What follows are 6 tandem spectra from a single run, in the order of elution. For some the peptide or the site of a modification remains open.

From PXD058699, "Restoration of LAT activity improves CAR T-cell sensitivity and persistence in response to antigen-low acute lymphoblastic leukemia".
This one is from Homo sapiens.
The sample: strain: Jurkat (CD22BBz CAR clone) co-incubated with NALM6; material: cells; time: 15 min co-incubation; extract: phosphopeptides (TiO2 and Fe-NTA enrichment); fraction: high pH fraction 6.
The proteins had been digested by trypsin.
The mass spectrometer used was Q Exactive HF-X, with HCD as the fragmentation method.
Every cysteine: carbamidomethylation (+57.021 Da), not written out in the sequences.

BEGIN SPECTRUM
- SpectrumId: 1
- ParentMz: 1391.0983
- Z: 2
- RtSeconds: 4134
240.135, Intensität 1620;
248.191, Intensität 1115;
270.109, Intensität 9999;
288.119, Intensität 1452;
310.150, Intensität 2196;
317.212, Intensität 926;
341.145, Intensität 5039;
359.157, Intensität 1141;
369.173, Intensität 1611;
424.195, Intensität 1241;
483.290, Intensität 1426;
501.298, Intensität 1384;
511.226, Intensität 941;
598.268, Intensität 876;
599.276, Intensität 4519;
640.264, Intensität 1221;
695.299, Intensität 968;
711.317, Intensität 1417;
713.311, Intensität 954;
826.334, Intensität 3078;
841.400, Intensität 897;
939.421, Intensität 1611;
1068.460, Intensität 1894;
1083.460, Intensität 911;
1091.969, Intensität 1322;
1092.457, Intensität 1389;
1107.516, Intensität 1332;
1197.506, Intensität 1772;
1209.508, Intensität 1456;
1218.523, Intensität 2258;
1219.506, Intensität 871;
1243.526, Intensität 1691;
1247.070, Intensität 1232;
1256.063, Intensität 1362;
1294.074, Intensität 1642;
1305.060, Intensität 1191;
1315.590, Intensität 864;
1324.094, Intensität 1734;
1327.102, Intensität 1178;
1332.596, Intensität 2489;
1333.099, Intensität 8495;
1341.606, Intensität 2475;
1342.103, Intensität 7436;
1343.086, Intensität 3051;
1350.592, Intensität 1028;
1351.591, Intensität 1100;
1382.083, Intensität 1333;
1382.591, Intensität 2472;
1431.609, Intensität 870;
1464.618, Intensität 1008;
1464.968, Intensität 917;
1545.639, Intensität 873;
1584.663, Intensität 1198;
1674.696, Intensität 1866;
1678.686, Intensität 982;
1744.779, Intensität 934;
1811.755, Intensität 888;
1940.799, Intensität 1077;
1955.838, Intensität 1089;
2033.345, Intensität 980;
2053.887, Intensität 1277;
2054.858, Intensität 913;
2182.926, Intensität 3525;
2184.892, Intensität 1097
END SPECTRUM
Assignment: TAHNSEADLEESFNEHELEPSS[Phospho]PK[Label:2H(4)] [90%] / TAHNSEADLEESFNEHELEPS[Phospho]SPK[Label:2H(4)] [5%]
Chemical formula: C113H166[2H]4N31O49P | Calculated monoisotopic mass: 2780.1752 Da | Source protein: PHD finger protein 6 (PHF6, Q8IWS0)
Matched peaks (first sequence): y2 at 248.19 | int SEA-H2O at 270.11 | int SEA at 288.12 | b3 at 310.15 | y3-H3PO4 at 317.21 | b4 at 424.20 | y5-H3PO4 at 501.30 | b5 at 511.23 | y5 at 599.28 | b6 at 640.26 | b7 at 711.32 | b8 at 826.33 | y7 at 841.40 | b9 at 939.42 | b10 at 1068.46 | b19-NH3^2 at 1083.46 | b19^2 at 1091.97 | y9 at 1107.52 | b11 at 1197.51 | y10-H2O at 1218.52 | y10-NH3 at 1219.51 | y22-H3PO4^2 at 1256.06 | y22^2 at 1305.06 | y11-H2O at 1332.60 | p-H3PO4^2 at 1342.10 | y11 at 1350.59 | y11+i at 1351.59 | p-H2O^2 at 1382.08 | p-NH3^2 at 1382.59 | b13 at 1431.61 | b14 at 1545.64 | b15 at 1674.70 | y15-H3PO4 at 1744.78 | b16 at 1811.76 | b17 at 1940.80 | y16 at 1955.84 | b18 at 2053.89 | b19 at 2182.93

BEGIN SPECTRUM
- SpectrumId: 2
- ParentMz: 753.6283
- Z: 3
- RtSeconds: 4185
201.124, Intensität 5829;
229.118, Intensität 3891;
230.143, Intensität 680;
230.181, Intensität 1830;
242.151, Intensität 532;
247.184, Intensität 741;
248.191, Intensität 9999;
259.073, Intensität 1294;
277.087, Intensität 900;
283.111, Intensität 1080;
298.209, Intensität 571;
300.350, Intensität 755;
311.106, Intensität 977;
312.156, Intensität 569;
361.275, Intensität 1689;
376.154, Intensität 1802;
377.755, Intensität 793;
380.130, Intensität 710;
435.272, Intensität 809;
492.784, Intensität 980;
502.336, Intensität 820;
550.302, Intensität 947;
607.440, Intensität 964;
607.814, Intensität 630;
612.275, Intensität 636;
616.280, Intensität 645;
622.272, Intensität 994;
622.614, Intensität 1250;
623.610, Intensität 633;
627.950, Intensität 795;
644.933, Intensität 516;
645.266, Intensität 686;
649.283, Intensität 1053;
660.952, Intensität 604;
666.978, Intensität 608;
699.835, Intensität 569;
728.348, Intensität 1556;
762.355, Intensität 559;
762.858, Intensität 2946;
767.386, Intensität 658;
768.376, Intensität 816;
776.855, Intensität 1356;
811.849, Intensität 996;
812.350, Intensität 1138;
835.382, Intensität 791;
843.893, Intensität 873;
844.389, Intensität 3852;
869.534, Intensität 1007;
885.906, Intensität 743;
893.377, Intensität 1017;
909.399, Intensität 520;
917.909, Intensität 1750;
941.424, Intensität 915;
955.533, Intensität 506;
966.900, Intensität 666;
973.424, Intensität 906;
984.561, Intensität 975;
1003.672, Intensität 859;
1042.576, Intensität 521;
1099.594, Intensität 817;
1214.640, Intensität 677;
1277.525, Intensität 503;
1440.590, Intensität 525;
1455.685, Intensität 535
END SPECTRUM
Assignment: VEM[Oxidation]YS[Phospho]GS[Phospho]DDDDDFNK[Label:2H(4)]LPK[Label:2H(4)] [98%]
Chemical formula: C88H125[2H]8N21O42P2S | Calculated monoisotopic mass: 2257.8615 Da | Source protein: Eukaryotic translation initiation factor 5B (EIF5B, O60841)
Matched peaks: a2 at 201.12 | b2 at 229.12 | y2-H2O at 230.18 | y2 at 248.19 | int EM[Oxidation]-H2O at 259.07 | int EM[Oxidation] at 277.09 | int M[Oxidation]Y-CO at 283.11 | int M[Oxidation]Y at 311.11 | b3-CH4SO at 312.16 | y3 at 361.28 | b3 at 376.15 | y6^2 at 377.76 | y7^2 at 435.27 | y8^2 at 492.78 | y9^2 at 550.30 | y5 at 607.44 | y10^2 at 607.81 | y12-H3PO4^2 at 699.84 | y13-H3PO4^2 at 728.35 | y14-H3PO4^2 at 811.85 | y14-H3PO4^2+i at 812.35 | y7 at 869.53 | y15-H3PO4^2 at 893.38 | y16-H3PO4^2 at 966.90 | y8 at 984.56 | y9 at 1099.59 | y13-H3PO4 at 1455.69

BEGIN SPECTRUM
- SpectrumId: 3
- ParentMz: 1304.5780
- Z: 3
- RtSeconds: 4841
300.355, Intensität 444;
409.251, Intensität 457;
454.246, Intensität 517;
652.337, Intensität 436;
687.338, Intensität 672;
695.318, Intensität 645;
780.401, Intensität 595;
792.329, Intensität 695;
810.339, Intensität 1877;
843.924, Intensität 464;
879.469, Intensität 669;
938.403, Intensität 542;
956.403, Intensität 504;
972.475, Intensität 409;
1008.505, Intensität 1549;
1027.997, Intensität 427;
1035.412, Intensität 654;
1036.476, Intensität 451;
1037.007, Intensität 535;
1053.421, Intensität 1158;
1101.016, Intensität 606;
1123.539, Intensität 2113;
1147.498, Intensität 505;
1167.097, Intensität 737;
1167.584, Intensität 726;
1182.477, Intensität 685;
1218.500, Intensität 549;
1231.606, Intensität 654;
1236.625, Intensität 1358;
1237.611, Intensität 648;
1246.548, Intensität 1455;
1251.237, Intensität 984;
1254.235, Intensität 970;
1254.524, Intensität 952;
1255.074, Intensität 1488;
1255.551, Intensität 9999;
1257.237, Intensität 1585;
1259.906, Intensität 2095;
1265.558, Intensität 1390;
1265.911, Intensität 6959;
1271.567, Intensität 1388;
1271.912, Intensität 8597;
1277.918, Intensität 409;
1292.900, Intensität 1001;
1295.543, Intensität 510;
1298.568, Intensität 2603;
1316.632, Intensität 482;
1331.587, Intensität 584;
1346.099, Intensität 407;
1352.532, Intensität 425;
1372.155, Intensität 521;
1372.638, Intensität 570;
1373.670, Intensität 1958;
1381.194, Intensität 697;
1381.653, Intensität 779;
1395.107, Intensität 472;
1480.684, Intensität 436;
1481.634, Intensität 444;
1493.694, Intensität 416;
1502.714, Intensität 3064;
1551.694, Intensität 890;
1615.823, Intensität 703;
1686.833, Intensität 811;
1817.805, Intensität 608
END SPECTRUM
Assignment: ELNSNHDGADETS[Phospho]EK[Label:2H(4)]EQQEAIEHIDEVQNEIDR[Label:13C(6)] [70%] / ELNSNHDGADET[Phospho]SEK[Label:2H(4)]EQQEAIEHIDEVQNEIDR[Label:13C(6)] [25%]
Source protein: Isoform 2 of Protein SET (SET, Q01105-2)
Matched peaks (first sequence): y3 at 409.25 | y5 at 652.34 | y11^2 at 687.34 | b6 at 695.32 | y6 at 780.40 | b7-H2O at 792.33 | b7 at 810.34 | y14^2 at 843.92 | y7 at 879.47 | b9 at 938.40 | y16^2 at 972.48 | y8 at 1008.51 | y17-NH3^2 at 1028.00 | b10-H2O at 1035.41 | b10 at 1053.42 | y18^2 at 1101.02 | y9 at 1123.54 | y19^2 at 1167.10 | b11 at 1182.48 | y20^2 at 1231.61 | y10 at 1236.63 | p-H3PO4^3 at 1271.91 | p-H2O^3 at 1298.57 | y22-H3PO4^2 at 1316.63 | b24-H3PO4^2 at 1346.10 | b13-H3PO4 at 1352.53 | y11 at 1373.67 | b24^2 at 1395.11 | y12 at 1502.71 | y26^2 at 1551.69 | y13 at 1615.82 | y14 at 1686.83

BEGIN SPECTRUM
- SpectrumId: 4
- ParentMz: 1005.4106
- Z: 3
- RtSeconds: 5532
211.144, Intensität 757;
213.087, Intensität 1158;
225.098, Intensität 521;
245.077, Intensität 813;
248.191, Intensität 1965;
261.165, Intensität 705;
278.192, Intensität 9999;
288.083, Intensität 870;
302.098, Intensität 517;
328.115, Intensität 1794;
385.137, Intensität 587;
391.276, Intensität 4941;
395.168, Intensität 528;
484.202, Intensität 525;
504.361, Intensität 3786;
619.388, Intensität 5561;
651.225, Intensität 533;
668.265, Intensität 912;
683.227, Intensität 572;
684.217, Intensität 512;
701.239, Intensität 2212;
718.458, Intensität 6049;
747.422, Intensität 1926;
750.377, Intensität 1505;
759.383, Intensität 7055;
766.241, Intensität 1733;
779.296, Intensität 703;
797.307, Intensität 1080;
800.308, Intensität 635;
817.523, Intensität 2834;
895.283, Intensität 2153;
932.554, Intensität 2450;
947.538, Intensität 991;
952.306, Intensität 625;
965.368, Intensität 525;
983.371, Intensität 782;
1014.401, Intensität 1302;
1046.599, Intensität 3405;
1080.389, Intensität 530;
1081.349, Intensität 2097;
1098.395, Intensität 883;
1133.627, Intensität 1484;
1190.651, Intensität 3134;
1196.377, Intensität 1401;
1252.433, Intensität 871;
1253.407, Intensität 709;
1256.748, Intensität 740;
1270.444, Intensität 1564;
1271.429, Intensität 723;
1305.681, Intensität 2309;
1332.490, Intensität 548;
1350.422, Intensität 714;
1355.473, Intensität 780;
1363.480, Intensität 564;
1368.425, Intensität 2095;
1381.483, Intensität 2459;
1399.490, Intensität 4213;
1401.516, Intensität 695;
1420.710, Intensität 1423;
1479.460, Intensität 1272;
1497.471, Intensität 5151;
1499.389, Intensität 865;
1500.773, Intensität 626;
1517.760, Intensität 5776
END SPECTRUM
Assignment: HSTS[Phospho]GTDEGEDGDEPDDGSNDVVDLLPR[Label:13C(6)] [50%] / HST[Phospho]SGTDEGEDGDEPDDGSNDVVDLLPR[Label:13C(6)] [25%] / HSTSGT[Phospho]DEGEDGDEPDDGSNDVVDLLPR[Label:13C(6)] [10%] / HS[Phospho]TSGTDEGEDGDEPDDGSNDVVDLLPR[Label:13C(6)] [10%]
Source protein: Cytoskeleton-associated protein 5 (CKAP5, Q14008)
Matched peaks (first sequence): int LP at 211.14 | int PD at 213.09 | b2 at 225.10 | int DE at 245.08 | y2-NH3 at 261.17 | y2 at 278.19 | int DGD at 288.08 | int DEG at 302.10 | int PDD at 328.12 | int PDDG at 385.14 | y3 at 391.28 | b4-H3PO4 at 395.17 | y4 at 504.36 | y5 at 619.39 | b7-H3PO4 at 668.27 | y6 at 718.46 | y14-H2O^2 at 750.38 | y14^2 at 759.38 | b7 at 766.24 | b8-H3PO4 at 797.31 | y7 at 817.52 | b8 at 895.28 | y8 at 932.55 | b9 at 952.31 | b10-H3PO4 at 983.37 | y9 at 1046.60 | b10 at 1081.35 | b11-H3PO4 at 1098.40 | y10 at 1133.63 | y11 at 1190.65 | b11 at 1196.38 | b12 at 1253.41 | b13-H3PO4 at 1270.44 | y12 at 1305.68 | b13-H2O at 1350.42 | b13 at 1368.43 | b14-H3PO4 at 1399.49 | y13 at 1420.71 | b14-H2O at 1479.46 | b14 at 1497.47 | y14 at 1517.76

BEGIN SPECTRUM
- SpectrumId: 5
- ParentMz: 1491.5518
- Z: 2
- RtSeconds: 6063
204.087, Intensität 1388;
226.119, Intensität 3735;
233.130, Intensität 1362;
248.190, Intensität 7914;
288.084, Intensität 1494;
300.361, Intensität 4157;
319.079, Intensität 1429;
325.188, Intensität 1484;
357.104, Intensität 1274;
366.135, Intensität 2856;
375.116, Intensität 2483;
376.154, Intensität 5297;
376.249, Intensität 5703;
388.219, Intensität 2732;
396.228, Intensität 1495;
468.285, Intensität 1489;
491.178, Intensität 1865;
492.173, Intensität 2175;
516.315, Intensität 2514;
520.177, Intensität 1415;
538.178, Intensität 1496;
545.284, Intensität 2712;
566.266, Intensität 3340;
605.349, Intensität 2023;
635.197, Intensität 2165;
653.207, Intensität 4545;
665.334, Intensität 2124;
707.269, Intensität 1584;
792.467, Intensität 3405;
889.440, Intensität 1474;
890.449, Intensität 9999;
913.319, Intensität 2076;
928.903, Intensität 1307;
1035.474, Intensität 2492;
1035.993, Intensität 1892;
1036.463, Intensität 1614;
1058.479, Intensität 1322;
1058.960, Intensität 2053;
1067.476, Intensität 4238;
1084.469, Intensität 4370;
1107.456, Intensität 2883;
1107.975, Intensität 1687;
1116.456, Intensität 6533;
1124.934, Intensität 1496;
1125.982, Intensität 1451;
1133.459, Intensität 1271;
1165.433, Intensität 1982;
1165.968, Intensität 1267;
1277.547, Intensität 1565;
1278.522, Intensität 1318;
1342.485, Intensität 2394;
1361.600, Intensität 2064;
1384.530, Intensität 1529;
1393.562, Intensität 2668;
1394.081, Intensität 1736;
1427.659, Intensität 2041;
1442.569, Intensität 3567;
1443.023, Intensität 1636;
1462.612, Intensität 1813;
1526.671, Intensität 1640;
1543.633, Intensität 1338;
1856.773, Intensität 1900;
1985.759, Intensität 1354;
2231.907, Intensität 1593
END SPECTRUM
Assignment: DGDSYDPYDFS[Phospho]DTEEEM[Oxidation]PQVHT[Phospho]PK[Label:2H(4)] [75%] / DGDSYDPYDFSDT[Phospho]EEEM[Oxidation]PQVHT[Phospho]PK[Label:2H(4)] [15%]
Source protein: DNA replication licensing factor MCM3 (MCM3, P25205)
Matched peaks (first sequence): int PQ at 226.12 | y2 at 248.19 | b3 at 288.08 | int HT[Phospho] at 319.08 | int PQV at 325.19 | b4-H2O at 357.10 | b4 at 375.12 | int YDP at 376.15 | y4-H3PO4 at 468.29 | int DPYD at 491.18 | b5-H2O at 520.18 | b5 at 538.18 | y4 at 566.27 | b6-H2O at 635.20 | b6 at 653.21 | y5 at 665.33 | y7-H3PO4 at 792.47 | y7 at 890.45 | b8 at 913.32 | y15-H3PO4^2 at 928.90 | y18-H3PO4^2 at 1116.46 | y18-CH4SO^2 at 1133.46 | y18^2 at 1165.43 | y10-H2O at 1277.55 | y10-NH3 at 1278.52 | y12-H3PO4 at 1427.66 | p-H3PO4^2 at 1442.57 | y15-H3PO4 at 1856.77 | y18-H3PO4 at 2231.91

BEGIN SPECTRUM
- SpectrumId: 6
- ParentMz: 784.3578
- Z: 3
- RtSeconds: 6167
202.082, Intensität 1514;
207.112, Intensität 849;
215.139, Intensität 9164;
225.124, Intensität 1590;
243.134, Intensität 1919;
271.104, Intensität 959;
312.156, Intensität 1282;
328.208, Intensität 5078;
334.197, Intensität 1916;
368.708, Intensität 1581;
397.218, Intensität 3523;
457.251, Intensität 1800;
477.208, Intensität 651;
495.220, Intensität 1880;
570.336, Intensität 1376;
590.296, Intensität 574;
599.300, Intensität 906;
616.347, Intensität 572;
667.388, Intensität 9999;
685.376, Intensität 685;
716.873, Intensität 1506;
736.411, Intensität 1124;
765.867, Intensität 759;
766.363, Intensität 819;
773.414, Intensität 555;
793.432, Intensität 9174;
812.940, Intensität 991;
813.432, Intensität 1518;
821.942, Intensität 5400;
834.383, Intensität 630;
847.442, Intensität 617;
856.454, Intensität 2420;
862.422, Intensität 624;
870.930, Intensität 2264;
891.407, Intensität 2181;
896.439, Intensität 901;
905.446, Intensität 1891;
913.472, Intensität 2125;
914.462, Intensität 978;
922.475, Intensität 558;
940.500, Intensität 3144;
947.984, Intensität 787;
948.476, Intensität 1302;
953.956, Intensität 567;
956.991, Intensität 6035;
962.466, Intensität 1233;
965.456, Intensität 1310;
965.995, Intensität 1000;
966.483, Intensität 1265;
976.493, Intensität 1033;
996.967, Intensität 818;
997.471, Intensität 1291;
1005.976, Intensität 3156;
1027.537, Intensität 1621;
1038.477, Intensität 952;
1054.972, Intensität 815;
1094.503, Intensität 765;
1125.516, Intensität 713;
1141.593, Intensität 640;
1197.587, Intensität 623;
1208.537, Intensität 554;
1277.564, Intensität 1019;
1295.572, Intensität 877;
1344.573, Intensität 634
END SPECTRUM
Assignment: ELSNS[Phospho]PLR[Label:13C(6)]ENSFGS[Phospho]PLEFR[Label:13C(6)] [98%]
Chemical formula: C83[13C]12H149N27O38P2 | Calculated monoisotopic mass: 2350.0435 Da | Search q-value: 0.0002 | Source protein: Serine/arginine repetitive matrix protein 2 (SRRM2, Q9UQ35)
Matched peaks: int SN at 202.08 | a2 at 215.14 | b2-H2O at 225.12 | b2 at 243.13 | b3-H2O at 312.16 | y2 at 328.21 | y5^2 at 334.20 | y6-H3PO4^2 at 368.71 | y7-H3PO4^2 at 397.22 | y3 at 457.25 | y4 at 570.34 | y5 at 667.39 | y12-H3PO4^2 at 716.87 | y6-H3PO4 at 736.41 | y12^2 at 765.87 | y12^2+i at 766.36 | y13-H3PO4^2 at 773.41 | y7-H3PO4 at 793.43 | y14-H3PO4^2 at 821.94 | y6 at 834.38 | y14-NH3^2 at 862.42 | y14^2 at 870.93 | y7 at 891.41 | y15-H3PO4^2 at 905.45 | y8-H3PO4 at 940.50 | y16-H3PO4^2 at 962.47 | b8-H2O at 965.46 | y17-H3PO4^2 at 1005.98 | y9-H3PO4 at 1027.54 | y8 at 1038.48 | y17^2 at 1054.97 | b9-H2O at 1094.50 | y9 at 1125.52 | b10-H2O at 1208.54 | b11-H2O at 1295.57